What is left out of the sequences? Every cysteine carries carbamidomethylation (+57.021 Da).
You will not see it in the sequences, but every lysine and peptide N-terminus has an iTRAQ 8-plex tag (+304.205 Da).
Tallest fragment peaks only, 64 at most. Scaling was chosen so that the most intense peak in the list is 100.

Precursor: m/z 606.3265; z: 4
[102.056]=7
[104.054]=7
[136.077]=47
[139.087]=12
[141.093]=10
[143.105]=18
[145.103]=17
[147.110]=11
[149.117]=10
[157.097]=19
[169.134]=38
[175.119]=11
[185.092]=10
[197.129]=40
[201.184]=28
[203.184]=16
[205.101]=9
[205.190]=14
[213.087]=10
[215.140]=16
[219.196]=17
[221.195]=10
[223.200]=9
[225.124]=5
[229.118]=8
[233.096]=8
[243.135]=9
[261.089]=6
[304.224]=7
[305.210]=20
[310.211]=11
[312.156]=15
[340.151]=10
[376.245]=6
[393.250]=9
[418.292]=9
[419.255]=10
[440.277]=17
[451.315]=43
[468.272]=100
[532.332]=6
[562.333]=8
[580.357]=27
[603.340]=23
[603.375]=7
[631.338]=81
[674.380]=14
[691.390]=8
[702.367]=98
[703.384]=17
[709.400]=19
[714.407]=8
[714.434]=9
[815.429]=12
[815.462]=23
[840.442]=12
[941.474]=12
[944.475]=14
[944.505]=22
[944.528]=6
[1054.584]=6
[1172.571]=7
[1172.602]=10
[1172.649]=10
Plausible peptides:
- YYAIEIDPVLTMEEK - near certain
Theoretical neutral mass: 2421.2963 Da | Precursor error: -8.0 ppm | Bond coverage: 12 of 14 | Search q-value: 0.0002 | Protein match: 5'-nucleotidase (NT5C3A, A0ABI7WGX9) | Order taken from the database: I6-D7, P8-V9
Ions assigned: 102.056 Imm-E | 104.054 Imm-M | 136.077 Imm-Y | 169.134 PV-CO internal | 185.092 DP-CO internal | 197.129 PV internal | 205.101 TM-CO internal | 213.087 DP internal | 215.140 LT internal | 229.118 ID internal | 233.096 TM internal | 261.089 ME internal | 305.210 cleaved tag | 310.211 PVL internal | 312.156 DPV internal | 440.277 a1 | 451.315 y1 | 468.272 b1 | 580.357 y2 | 603.340 a2 | 631.338 b2 | 674.380 a3 | 691.390 y3-H2O | 702.367 b3 | 709.400 y3 | 815.462 b4 | 840.442 y4 | 941.474 y5 | 944.505 b5 | 1054.584 y6 | 1172.602 b7

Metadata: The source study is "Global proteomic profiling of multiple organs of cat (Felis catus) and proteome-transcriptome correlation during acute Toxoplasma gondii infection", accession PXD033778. Species of origin: Felis catus. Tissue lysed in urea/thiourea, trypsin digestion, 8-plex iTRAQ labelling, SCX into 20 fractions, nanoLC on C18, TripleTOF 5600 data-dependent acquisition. Sample details: time: 7 days post-infection. The peptides come from proteins digested with trypsin. What were the spectra measured on? TripleTOF 5600.